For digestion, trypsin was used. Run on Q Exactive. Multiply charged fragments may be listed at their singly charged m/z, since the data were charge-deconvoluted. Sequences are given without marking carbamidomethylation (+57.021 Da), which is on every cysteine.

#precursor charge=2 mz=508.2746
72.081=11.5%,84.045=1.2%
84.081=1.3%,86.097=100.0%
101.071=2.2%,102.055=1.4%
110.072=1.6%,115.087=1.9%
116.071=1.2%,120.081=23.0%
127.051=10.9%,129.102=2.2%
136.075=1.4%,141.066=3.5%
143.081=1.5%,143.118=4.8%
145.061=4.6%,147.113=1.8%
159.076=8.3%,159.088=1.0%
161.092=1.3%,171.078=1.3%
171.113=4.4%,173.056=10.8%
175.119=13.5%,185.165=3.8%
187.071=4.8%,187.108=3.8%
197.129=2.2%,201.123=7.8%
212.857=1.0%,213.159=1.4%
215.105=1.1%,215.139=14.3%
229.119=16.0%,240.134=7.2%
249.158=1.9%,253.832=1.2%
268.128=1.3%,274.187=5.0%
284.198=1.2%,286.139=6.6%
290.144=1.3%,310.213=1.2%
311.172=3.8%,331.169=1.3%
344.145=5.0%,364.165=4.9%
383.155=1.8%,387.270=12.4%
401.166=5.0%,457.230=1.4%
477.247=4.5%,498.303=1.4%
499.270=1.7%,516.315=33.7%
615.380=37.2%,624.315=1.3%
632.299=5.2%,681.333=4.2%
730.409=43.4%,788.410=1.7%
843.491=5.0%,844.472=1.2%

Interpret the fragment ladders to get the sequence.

Neutral precursor mass: 1014.535 Da, from m/z 508.2746 at charge 2+.

y ions in order from the C-terminus, measured from water plus a proton (19.018):
y1 175.119: +156.101 = R
y2 274.187: +99.068 = V
y3 387.270: +113.083 = L/I
y4 516.315: +129.045 = E
y5 615.380: +99.065 = V
y6 730.409: +115.029 = D
y7 843.491: +113.082 = L/I
Last y -> MH+ (whole peptide): 172.05 = a gap, perhaps D + G

b ions read from the N-terminal end; the starting point is a proton (1.007):
b2 173.056: +172.049 = a gap, perhaps D + G
b3 286.139: +113.083 = L/I
b4 401.166: +115.027 = D

Together the steps give <172.049>LDVELVR, with each open stretch written as its mass. L is written for L/I.

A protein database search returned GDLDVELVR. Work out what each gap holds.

GD accounts for the 172.049 gap (calc. 172.048).
The whole peptide comes to 1014.535 Da, against 1014.535 measured.

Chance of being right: 99%
Peak identities: 72.08 immonium V | 84.05 immonium E-H2O | 86.10 immonium L/I | 102.06 immonium E | 145.06 a2 | 173.06 b2 | 175.12 y1 | 185.17 internal LV-CO | 187.11 internal DV-CO | 201.12 internal DL-CO | 213.16 internal LV | 215.11 internal DV | 229.12 internal DL | 268.13 b3-H2O | 274.19 y2 | 286.14 b3 | 344.15 internal DLD | 383.16 b4-H2O | 387.27 y3 | 401.17 b4 | 457.23 internal LDVE | 498.30 y4-H2O | 499.27 parent-H2O^2+ | 516.32 y4 | 615.38 y5 | 730.41 y6 | 843.49 y7